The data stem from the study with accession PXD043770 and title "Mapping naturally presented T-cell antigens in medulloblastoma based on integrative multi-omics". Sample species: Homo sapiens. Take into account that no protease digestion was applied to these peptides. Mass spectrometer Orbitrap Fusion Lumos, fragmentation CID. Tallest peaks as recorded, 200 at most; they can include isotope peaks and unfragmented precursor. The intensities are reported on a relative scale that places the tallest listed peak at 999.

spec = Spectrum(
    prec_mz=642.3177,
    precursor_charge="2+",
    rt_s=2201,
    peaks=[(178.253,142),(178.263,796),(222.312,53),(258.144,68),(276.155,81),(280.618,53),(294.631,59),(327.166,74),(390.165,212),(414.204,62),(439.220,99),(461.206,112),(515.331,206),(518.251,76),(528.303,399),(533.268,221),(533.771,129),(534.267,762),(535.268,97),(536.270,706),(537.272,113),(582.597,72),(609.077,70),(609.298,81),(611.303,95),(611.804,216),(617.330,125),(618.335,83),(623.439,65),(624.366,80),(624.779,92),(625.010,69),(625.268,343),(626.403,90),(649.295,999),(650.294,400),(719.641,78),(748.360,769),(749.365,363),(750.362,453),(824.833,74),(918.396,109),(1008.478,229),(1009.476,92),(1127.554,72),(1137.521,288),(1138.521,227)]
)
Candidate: RVYDDVPYEK - 0.99
PTMs: none; Calculated mass: 1282.6194 Da; Share of listed intensity explained: 61%; Protein match: Actin filament-associated protein 1-like 1 (AFAP1L1, Q8TED9); Protein positions: 555-564; Observed mass: 1282.621 Da; Residues whose order the peaks leave open: R1-D4
Identified fragments: 258.144 is y(2)-H2O | 276.155 is y(2) | 390.165 is int. PYE | 414.204 is b(7)-H2O++ | 439.220 is y(3) | 534.267 is b(4) | 535.268 is b(4) 13C | 536.270 is y(4) | 537.272 is y(4) 13C | 617.330 is y(5)-H2O | 618.335 is y(5)-H2O 13C | 649.295 is b(5) | 650.294 is b(5) 13C | 748.360 is b(6) | 749.365 is b(6) 13C | 750.362 is y(6) | 1008.478 is b(8) | 1009.476 is b(8) 13C | 1137.521 is b(9) | 1138.521 is b(9) 13C